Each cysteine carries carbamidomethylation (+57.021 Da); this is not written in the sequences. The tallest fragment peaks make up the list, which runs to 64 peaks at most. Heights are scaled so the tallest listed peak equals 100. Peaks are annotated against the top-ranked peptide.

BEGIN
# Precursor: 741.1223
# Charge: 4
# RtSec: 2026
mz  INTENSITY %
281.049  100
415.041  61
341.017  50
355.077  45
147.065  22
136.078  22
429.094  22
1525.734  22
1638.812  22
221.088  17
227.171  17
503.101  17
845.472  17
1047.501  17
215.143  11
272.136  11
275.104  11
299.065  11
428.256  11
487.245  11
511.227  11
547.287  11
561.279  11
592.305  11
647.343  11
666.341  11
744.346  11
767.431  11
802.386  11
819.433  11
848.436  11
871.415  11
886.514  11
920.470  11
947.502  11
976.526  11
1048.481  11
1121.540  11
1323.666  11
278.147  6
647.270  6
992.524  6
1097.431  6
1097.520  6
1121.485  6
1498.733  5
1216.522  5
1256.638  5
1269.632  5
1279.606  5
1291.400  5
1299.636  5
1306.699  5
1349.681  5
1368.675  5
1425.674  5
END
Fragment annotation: 487.25 = y4+, 819.43 = y7+ +FGK, 947.50 = y9+ +GA, 1121.54 = y11+ +SS, 561.28 = y11++, 1525.73 = y15+, 1638.81 = y16+ +L, 428.26 = b4+, 1047.50 = b10+, 1323.67 = b12+ +YL, 136.08 = Y immonium
Match: LADKGYAEAQYLLADAFSSGAFGKPENK
Confidence: probable
Theoretical neutral mass: 2960.4556 Da | Precursor error: +1.5 ppm | Explained intensity: 20% | Bond coverage: 8 of 27 | Precursor neutral mass: 2960.460 Da | Order not fixed by the main ion series: L1-K4, G5-Q10, Y11-L12, A14-F17, G20-A21, F22-K24, P25-K28

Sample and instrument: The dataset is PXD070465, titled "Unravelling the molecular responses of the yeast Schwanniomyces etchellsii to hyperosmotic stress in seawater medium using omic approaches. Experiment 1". The sample: organism: Schwanniomyces etchellsii; strain: CECT 11406; material: yeast cells. Cleavage enzyme: trypsin. The instrument in this experiment was TripleTOF 6600+.